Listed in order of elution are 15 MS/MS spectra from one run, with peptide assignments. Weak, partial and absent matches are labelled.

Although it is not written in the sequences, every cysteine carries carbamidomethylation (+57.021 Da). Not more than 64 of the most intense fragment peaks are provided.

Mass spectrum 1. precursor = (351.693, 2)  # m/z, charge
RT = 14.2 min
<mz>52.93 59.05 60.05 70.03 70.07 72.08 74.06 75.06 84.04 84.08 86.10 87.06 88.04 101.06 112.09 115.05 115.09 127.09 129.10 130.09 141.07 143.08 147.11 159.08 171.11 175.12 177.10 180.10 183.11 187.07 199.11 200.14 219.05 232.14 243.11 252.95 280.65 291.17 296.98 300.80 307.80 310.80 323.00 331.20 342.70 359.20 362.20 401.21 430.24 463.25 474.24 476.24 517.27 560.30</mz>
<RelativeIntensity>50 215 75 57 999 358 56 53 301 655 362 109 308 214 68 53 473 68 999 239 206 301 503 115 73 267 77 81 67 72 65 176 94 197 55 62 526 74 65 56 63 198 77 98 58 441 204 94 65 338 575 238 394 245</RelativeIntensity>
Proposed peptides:
#1 AAPTASGK [0.98]
Calculated mass: 701.3708 Da
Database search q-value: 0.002
Peaks accounted for:
immonium S	60.05
immonium P	70.07
immonium T	74.06
immonium K-NH3	84.08
a2	115.09
y1-H2O	129.10
y1-NH3	130.09
b2	143.08
y1	147.11
y6^2+	280.65
y3	291.17
y4	362.20
y5	463.25
y6	560.30

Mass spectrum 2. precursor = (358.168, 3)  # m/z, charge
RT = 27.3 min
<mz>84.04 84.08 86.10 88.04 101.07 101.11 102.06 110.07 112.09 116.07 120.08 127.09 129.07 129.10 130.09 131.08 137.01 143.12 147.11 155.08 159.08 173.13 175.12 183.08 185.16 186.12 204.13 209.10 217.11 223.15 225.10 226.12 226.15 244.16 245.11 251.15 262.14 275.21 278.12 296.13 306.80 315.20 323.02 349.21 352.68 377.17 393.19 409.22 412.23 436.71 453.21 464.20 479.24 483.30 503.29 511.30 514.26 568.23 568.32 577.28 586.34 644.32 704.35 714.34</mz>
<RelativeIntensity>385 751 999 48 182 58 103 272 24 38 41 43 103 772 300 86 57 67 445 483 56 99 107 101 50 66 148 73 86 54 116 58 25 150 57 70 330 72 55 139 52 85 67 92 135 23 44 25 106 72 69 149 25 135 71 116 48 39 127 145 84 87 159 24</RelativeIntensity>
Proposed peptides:
#1 EASAHISDDK [0.99]
Calculated mass: 1071.4833 Da
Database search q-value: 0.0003
Peaks accounted for:
immonium E-H2O	84.04
immonium K-NH3	84.08
immonium L/I	86.10
immonium D	88.04
immonium K	101.11
a1	102.06
immonium H	110.07
y1-H2O	129.10
y1-NH3	130.09
y1	147.11
b2-H2O	183.08
y2-NH3	245.11
y2	262.14
int(SAH-H2O)	278.12
int(SAH)	296.13
y3	377.17
y7^2+	393.19
int(SAHI)	409.22
y8^2+	436.71
int(HISD)	453.21
y4	464.20
y5	577.28
y6	714.34

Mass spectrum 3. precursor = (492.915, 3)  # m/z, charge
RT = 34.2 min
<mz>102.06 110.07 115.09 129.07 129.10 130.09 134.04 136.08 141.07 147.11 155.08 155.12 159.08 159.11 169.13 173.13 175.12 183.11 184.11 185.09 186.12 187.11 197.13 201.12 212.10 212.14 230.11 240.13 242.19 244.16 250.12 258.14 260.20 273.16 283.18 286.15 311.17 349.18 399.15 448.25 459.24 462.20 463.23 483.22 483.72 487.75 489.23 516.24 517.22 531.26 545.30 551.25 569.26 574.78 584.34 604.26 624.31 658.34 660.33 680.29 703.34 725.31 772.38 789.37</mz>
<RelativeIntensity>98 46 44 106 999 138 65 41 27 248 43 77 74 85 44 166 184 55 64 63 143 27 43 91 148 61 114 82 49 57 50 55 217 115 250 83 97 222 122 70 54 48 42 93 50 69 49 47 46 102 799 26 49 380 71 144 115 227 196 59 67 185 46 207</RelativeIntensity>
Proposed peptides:
#1 AGTVSSGKEDPVSSR [0.99]
Calculated mass: 1475.7216 Da
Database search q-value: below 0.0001
Peaks accounted for:
immonium E	102.06
b2	129.07
y1	175.12
b3-H2O	212.10
b3	230.11
int(GTV-H2O)	240.13
int(GTV)	258.14
y5^2+	273.16
b4-H2O	311.17
y3	349.18
y4	448.25
y8^2+	459.24
y9^2+	487.75
y10^2+	531.26
y5	545.30
y11^2+	574.78
y12^2+	624.31
y6	660.33
y7	789.37

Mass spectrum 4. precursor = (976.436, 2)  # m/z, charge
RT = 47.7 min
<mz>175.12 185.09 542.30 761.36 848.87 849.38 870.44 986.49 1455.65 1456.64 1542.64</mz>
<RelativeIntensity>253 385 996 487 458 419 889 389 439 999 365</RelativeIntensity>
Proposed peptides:
#1 SPAPGSPDEEDGAEAPAAGAR [0.90]
Calculated mass: 1950.8555 Da
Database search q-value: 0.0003
Peaks accounted for:
y1	175.12
b2	185.09
y6	542.30
y18^2+	848.87
y10	870.44
y15	1455.65
y16	1542.64

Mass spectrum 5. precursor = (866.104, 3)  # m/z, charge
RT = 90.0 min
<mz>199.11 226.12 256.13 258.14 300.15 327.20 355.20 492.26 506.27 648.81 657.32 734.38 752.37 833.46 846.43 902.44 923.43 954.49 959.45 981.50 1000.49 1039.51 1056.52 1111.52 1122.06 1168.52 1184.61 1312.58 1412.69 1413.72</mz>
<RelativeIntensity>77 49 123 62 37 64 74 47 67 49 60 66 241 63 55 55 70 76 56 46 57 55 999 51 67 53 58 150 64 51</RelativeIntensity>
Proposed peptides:
#1 TPGVGKEDAVEETVKPGPEEGTLEK [0.90]
Calculated mass: 2595.2916 Da
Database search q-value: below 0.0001
Peaks accounted for:
b2	199.11
b3	256.13
y2-H2O	258.14
int(AVE)	300.15
a4	327.20
b4	355.20
b13-NH3^2+	648.81
b13^2+	657.32
y8	902.44
b10	954.49
y9	959.45
y10	1056.52
y11	1184.61
b14	1412.69

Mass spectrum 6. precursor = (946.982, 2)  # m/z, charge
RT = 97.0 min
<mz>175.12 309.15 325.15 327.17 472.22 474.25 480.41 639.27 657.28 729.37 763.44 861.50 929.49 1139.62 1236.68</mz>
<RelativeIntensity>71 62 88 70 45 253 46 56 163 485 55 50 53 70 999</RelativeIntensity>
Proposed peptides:
#1 ADSGPTQPPLSLPSAPETK [0.90]
Calculated mass: 1891.9527 Da
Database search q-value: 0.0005
Peaks accounted for:
int(PTQ-H2O)	309.15
int(PTQ)	327.17
y4	474.25
b7-H2O	639.27
b7	657.28
y7	729.37
y9	929.49
y11	1139.62
y12	1236.68

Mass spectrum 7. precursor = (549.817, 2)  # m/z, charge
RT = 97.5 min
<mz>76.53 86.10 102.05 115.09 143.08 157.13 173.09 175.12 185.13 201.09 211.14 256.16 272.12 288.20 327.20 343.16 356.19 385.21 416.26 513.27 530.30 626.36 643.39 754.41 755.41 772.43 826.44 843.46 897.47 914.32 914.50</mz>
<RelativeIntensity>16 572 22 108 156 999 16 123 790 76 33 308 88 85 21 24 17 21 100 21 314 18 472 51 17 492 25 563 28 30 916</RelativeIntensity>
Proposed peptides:
#1 ALAAELNQLR [0.99]
Calculated mass: 1097.6193 Da
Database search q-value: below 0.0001
Peaks accounted for:
immonium L/I	86.10
immonium E	102.05
int(AA-CO)	115.09
int(AA)	143.08
a2	157.13
int(AE-CO)	173.09
y1	175.12
b2	185.13
int(AE)	201.09
b3	256.16
int(AAE)	272.12
y2	288.20
b4	327.20
int(LNQ)	356.19
int(LAAE)	385.21
y3	416.26
y4-NH3	513.27
y4	530.30
y5-NH3	626.36
y5	643.39
y6-H2O	754.41
y6-NH3	755.41
y6	772.43
y7-NH3	826.44
y7	843.46
y8	914.50

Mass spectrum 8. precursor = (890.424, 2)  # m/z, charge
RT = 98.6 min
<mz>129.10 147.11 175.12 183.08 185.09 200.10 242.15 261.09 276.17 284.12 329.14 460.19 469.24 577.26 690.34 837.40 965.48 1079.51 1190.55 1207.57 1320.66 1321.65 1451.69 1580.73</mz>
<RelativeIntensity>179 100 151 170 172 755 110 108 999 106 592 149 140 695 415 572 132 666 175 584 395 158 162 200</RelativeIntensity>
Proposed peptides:
#1 AQEMLQNQFIGEDTR [0.99]
Calculated mass: 1778.8257 Da
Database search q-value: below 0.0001
Peaks accounted for:
y1	175.12
b2-NH3	183.08
b2	200.10
int(LQ)	242.15
int(EM)	261.09
y2	276.17
b3	329.14
b4	460.19
y5	577.26
y6	690.34
y7	837.40
y9	1079.51
y10-NH3	1190.55
y10	1207.57
y11	1320.66
y12	1451.69
y13	1580.73

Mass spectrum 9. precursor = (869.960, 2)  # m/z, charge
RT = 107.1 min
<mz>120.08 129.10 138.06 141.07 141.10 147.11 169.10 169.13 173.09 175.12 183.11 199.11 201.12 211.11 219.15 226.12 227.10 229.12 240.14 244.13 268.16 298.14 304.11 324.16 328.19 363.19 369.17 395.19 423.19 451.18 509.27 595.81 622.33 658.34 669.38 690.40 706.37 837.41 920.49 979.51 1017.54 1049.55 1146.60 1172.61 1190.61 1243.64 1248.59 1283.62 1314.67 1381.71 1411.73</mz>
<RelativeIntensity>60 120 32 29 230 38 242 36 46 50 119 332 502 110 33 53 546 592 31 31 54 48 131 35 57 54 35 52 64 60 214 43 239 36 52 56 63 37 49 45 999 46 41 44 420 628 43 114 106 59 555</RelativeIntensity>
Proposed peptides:
#1 EVVPAPEPTETLLSEK [0.99]
Calculated mass: 1737.9036 Da
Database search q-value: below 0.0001
Peaks accounted for:
y1-H2O	129.10
int(PA-CO)	141.10
y1	147.11
int(PA)	169.10
int(PT)	199.11
a2	201.12
b2-H2O	211.11
int(PE)	227.10
b2	229.12
int(VPA)	268.16
int(APE)	298.14
int(PEP)	324.16
b3	328.19
y3	363.19
int(PAPE)	395.19
y9^2+	509.27
y11^2+	622.33
y6	690.40
y13^2+	706.37
y9	1017.54
y10	1146.60
y11	1243.64
y12	1314.67
y13	1411.73

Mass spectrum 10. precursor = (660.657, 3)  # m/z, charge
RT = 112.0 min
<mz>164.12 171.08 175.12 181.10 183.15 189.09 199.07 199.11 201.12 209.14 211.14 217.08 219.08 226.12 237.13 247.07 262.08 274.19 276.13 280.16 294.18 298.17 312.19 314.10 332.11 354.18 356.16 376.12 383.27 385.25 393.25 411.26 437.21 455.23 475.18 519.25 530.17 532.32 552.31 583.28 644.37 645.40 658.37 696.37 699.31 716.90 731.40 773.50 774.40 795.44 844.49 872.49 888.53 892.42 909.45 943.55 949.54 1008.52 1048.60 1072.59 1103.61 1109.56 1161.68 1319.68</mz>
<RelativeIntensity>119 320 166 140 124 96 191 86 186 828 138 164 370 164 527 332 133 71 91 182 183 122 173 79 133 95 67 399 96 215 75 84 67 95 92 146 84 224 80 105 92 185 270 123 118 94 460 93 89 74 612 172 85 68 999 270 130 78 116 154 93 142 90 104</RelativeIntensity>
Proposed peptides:
#1 ESSEDISETNDKLFPLR [0.99]
Calculated mass: 1978.9484 Da
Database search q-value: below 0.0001
Peaks accounted for:
y1	175.12
a2	189.09
b2-H2O	199.07
b2	217.08
y3	385.25
b5-H2O	530.17
y4	532.32
y9^2+	552.31
y5	645.40
y12^2+	716.90
y6	773.50
y13^2+	774.40
y7	888.53
y9	1103.61
y11	1319.68
Probably mixed in: HVPGGGSVQIVYKPVDLSK, charge 3, m/z 660.70; its peaks: b2 237.13, y6 658.37, y8 949.54, y9 1048.60, y10 1161.68

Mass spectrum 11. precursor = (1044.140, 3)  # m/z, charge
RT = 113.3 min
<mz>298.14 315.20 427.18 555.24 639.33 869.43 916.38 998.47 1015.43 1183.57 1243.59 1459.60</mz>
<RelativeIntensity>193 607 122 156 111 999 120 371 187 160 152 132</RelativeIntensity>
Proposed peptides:
#1 MEVEETAGSVPAEELVEM(+15.99)NAEPQEAEPAK [0.55]
Peaks accounted for:
int(PAE)	298.14
y3	315.20
int(PAEE)	427.18
int(PQEAE)	555.24
int(PAEELV)	639.33
y8	869.43
b9-H2O	916.38
y9	998.47
b10-H2O	1015.43
y11	1183.57
b14	1459.60

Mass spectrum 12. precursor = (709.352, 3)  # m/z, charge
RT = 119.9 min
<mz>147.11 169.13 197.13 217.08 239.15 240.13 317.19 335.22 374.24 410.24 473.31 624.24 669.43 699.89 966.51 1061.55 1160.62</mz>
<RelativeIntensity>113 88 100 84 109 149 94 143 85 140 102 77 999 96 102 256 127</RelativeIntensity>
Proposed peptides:
#1 TTGLDM(+15.99)SEYNSEIPVVNLK [0.60]
Peaks accounted for:
y1	147.11
int(PV-CO)	169.13
int(PV)	197.13
int(SE)	217.08
y6^2+	335.22
y3	374.24
int(PVVN)	410.24
y4	473.31
y6	669.43

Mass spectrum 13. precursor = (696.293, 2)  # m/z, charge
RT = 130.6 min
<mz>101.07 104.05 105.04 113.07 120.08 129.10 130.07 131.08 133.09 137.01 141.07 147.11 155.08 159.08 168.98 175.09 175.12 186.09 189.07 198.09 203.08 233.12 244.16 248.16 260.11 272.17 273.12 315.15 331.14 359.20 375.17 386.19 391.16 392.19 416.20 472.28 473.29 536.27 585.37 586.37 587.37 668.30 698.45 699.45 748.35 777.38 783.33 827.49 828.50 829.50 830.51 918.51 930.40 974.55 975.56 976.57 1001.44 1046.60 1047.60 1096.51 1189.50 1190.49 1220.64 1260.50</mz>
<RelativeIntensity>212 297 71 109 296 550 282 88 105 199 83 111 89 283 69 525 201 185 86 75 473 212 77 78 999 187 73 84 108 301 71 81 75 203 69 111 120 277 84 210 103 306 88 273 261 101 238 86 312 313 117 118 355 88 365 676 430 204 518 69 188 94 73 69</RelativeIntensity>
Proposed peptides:
#1 MAGMAFDFENMK [0.99]
Calculated mass: 1390.5720 Da
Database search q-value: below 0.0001
Peaks accounted for:
immonium M	104.05
immonium F	120.08
y1-H2O	129.10
y1	147.11
a2	175.09
b2	203.08
b3	260.11
int(AGMA)	331.14
y3-NH3	375.17
int(FEN)	391.16
y3	392.19
y5	668.30
y6	783.33
y7	930.40
y8	1001.44
y10	1189.50
Probably mixed in: ASGQAFELILSPR, charge 2, m/z 694.88; its peaks: b2 159.08, y1 175.12, y2 272.17, y3 359.20, y4 472.28, y5 585.37, y6 698.45, y7 827.49

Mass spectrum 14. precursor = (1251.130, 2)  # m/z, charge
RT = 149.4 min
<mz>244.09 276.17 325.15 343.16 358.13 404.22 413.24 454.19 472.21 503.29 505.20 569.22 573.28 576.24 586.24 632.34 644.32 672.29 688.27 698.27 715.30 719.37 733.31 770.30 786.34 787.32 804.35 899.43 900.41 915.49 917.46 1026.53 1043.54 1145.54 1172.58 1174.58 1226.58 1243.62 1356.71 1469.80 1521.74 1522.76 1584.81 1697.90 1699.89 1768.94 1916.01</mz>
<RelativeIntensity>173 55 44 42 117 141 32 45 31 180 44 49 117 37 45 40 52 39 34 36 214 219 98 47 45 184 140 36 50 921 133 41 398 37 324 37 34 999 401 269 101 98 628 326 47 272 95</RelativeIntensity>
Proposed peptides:
#1 EVNENFAIDLIAEQPVSEVQTR [0.99]
Calculated mass: 2500.2445 Da
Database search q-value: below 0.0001
Peaks accounted for:
int(NE)	244.09
y2	276.17
b3-H2O	325.15
b3	343.16
int(NEN)	358.13
y3	404.22
int(AIDL)	413.24
b4-H2O	454.19
b4	472.21
y4	503.29
int(NENF)	505.20
b5-NH3	569.22
b5	586.24
y5	632.34
b6-H2O	715.30
y6	719.37
b6	733.31
b7-H2O	786.34
b7-NH3	787.32
b7	804.35
b8-H2O	899.43
b8-NH3	900.41
y8	915.49
y9-NH3	1026.53
y9	1043.54
b10	1145.54
y10	1172.58
y11-NH3	1226.58
y11	1243.62
y12	1356.71
y13	1469.80
y14	1584.81
y15	1697.90
y16	1768.94
y17	1916.01

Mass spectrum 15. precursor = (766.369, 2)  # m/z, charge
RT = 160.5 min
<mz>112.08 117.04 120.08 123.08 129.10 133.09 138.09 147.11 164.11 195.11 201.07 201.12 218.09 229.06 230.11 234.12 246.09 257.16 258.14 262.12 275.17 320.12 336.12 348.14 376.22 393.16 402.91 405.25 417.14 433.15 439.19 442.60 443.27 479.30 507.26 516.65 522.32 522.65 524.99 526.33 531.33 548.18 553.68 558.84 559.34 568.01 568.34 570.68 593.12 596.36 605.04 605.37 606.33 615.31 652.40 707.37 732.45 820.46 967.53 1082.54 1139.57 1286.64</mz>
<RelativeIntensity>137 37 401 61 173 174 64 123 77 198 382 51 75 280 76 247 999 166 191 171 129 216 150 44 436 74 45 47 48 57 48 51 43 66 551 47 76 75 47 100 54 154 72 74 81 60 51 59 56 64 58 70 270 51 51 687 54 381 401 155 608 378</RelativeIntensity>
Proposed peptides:
#1 MNFGDFLTVMTQK [0.99]
Calculated mass: 1530.7211 Da
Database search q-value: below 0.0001
Peaks accounted for:
immonium F	120.08
y1-H2O	129.10
y1	147.11
int(TV)	201.12
a2	218.09
b2-NH3	229.06
int(TQ)	230.11
int(NF-CO)	234.12
b2	246.09
y2-H2O	257.16
y2-NH3	258.14
int(NF)	262.12
y2	275.17
int(FGD)	320.12
y3	376.22
b3	393.16
b4-NH3	433.15
y4	507.26
b5-NH3	548.18
y5	606.33
y6	707.37
y7	820.46
y8	967.53
y9	1082.54
y10	1139.57
y11	1286.64

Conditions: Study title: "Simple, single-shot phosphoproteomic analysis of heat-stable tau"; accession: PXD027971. Species listed for the study: Macaca mulatta and Rattus norvegicus. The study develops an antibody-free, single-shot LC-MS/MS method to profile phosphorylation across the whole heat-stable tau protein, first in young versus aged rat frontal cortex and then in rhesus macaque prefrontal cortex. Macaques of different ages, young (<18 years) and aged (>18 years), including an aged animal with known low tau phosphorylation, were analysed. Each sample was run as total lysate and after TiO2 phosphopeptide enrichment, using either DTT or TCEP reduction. Sample details: material: dorsolateral prefrontal cortex; time: 19.5 years of age; age group: aged, low tau phosphorylation; extract: heat-stable fraction, total lysate (unenriched). The proteins were cleaved with trypsin. The data come from Q Exactive.